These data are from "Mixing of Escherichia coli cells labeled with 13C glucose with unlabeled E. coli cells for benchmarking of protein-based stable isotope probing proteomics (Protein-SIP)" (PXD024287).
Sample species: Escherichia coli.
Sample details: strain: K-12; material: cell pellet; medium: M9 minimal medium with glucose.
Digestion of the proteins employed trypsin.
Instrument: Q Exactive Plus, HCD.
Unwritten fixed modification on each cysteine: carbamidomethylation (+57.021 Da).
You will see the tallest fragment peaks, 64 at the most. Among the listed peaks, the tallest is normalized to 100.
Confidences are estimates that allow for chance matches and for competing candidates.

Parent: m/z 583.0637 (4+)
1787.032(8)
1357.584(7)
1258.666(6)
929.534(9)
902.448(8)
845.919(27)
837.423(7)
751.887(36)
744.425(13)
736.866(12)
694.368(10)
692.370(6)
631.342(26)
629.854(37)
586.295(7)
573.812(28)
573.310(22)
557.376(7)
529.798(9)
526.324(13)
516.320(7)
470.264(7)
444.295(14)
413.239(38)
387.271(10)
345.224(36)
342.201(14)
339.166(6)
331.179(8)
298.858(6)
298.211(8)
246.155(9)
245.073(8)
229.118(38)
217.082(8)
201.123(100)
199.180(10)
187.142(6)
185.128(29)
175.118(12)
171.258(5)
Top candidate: DIIAILGMDELSEEDKLVVAR
Probability correct: 99%
Monoisotopic mass: 2328.2247 Da; Precursor error: +0.4 ppm; Share of listed intensity explained: 75%; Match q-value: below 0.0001; Source protein: ATP synthase subunit beta (atpD, P0ABB6); Residues: 373-393; Observed mass: 2328.226 Da; Stretches of unproven order: D1-I2, G7-M8, E14-K16
Matched peaks: 175.118 (y1) | 185.128 (internal-IA) | 201.123 (a2) | 217.082 (internal-SE) | 229.118 (b2) | 246.155 (y2) | 298.211 (internal-IIA) | 342.201 (b3) | 345.224 (y3) | 413.239 (b4) | 444.295 (y4) | 526.324 (b5) | 529.798 (y9++) | 557.376 (y5) | 573.310 (y10++) | 573.812 (y10++ M+1) | 629.854 (y11++) | 694.368 (y12++) | 751.887 (y13++) | 845.919 (y15++) | 929.534 (y8)